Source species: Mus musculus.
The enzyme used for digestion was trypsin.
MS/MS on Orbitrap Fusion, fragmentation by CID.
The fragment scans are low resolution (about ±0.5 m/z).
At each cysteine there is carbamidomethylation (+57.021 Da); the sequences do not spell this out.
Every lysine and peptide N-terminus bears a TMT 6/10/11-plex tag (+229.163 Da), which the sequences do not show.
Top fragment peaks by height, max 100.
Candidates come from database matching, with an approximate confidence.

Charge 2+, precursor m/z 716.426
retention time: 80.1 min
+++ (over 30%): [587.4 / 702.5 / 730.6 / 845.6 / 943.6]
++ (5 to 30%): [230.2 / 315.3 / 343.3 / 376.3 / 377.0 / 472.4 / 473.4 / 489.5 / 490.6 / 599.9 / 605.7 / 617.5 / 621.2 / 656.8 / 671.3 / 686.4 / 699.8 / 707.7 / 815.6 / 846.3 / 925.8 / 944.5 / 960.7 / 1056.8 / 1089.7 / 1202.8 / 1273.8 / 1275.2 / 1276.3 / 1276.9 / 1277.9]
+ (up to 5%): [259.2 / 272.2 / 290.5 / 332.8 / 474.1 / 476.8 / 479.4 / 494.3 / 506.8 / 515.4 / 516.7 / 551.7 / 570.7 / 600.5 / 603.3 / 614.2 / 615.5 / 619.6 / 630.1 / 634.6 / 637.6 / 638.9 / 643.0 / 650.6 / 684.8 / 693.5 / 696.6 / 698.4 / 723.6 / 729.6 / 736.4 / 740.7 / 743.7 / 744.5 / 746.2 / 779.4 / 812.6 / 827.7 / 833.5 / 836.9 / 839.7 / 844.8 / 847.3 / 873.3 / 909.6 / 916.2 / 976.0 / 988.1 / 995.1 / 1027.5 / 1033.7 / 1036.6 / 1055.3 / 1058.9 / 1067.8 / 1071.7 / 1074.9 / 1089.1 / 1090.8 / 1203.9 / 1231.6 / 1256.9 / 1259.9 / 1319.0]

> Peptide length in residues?
Length: 8 residues.

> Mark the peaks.
315.3 a1, 343.3 b1, 376.3 y1, 472.4 b2, 473.4 b2 M+1, 489.5 y2, 490.6 y2 M+1, 587.4 b3, 600.5 y3-17, 617.5 y3, 702.5 b4, 707.7 precursor-18^2+, 730.6 y4, 815.6 b5, 827.7 y5-18, 845.6 y5, 943.6 b6, 944.5 b6 M+1, 960.7 y6, 1056.8 b7, 1071.7 y7-18, 1089.7 y7, 1090.8 y7 M+1

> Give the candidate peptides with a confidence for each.
LEDDLQIK, 99%

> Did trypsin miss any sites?
None present.

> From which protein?
Serine/threonine-protein kinase TNNI3K (Tnni3k, Q5GIG6), residues 31 to 38.

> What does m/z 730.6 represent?
That's y4 at m/z 730.6, in other words the last 4 residues (LQIK), charge 1+.

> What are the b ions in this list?
b1, b2, b3, b4, b5, b6 and b7.